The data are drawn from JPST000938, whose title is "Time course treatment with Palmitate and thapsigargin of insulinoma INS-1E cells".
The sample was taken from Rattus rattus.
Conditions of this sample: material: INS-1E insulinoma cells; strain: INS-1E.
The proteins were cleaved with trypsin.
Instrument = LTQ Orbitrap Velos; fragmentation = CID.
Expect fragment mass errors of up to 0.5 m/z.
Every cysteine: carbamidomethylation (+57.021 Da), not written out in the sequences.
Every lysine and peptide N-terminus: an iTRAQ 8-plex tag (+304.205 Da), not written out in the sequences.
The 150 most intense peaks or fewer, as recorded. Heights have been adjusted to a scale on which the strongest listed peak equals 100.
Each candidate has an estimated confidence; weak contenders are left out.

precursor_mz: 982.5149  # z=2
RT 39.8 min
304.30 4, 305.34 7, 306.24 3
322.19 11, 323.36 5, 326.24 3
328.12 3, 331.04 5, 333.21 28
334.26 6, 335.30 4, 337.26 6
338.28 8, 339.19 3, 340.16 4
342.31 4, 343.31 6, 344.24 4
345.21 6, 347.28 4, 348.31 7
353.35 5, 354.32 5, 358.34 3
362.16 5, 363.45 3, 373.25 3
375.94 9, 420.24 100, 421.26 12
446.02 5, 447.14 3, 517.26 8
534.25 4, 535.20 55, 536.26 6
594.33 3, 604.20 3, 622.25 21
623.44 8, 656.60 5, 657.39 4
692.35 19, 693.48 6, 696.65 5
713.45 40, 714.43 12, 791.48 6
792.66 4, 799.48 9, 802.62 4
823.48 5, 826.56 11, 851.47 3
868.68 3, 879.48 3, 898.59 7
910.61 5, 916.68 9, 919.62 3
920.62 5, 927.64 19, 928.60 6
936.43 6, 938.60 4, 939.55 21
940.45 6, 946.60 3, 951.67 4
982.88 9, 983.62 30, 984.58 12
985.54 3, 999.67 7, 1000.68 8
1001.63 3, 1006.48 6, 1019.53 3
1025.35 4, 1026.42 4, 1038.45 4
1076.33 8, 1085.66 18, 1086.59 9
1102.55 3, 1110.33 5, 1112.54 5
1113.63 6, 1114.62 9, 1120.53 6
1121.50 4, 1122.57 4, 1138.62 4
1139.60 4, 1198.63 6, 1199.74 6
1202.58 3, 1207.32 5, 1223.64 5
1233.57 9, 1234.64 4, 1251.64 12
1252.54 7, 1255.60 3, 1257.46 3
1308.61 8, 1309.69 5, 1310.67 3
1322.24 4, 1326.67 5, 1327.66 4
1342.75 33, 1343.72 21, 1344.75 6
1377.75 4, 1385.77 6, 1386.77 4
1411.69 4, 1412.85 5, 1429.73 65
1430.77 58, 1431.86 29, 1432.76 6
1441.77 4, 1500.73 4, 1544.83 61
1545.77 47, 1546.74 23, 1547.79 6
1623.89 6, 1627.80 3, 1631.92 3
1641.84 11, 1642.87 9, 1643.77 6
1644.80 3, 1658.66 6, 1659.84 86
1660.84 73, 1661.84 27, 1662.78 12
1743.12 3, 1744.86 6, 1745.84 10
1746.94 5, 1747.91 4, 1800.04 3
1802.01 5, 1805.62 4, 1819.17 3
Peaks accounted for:
420.24	b1
1429.73	y14
1544.83	y15
1430.77	y14 M+1
535.20	b2
1545.77	y15 M+1
713.45	y7
1342.75	y13
333.21	y3
622.25	b3
1343.72	y13 M+1
927.64	y9
1085.66	y11
1251.64	b9
421.26	b1 M+1
714.43	y7 M+1
826.56	y8
1233.57	b9-H2O
1086.59	y11 M+1
1308.61	b10
623.44	b3 M+1
517.26	b2-H2O
1252.54	b9 M+1
1120.53	b8-H2O
536.26	b2 M+1
936.43	b6
928.60	y9 M+1
1309.69	b10 M+1
1223.64	a9
1138.62	b8
1500.73	b12-H2O
1019.53	b7-H2O
851.47	a5
1631.92	b13
594.33	a3
879.48	b5
Proposed peptides:
- N[Deamidated]DSPCGTTIGPILASR, fairly high
Cleavages seen: 10 of 15 | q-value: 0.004 | Protein match: Aspartyl aminopeptidase (Dnpep, A6JW17) | Position in protein: 414-429 | Measured neutral mass: 1963.015 Da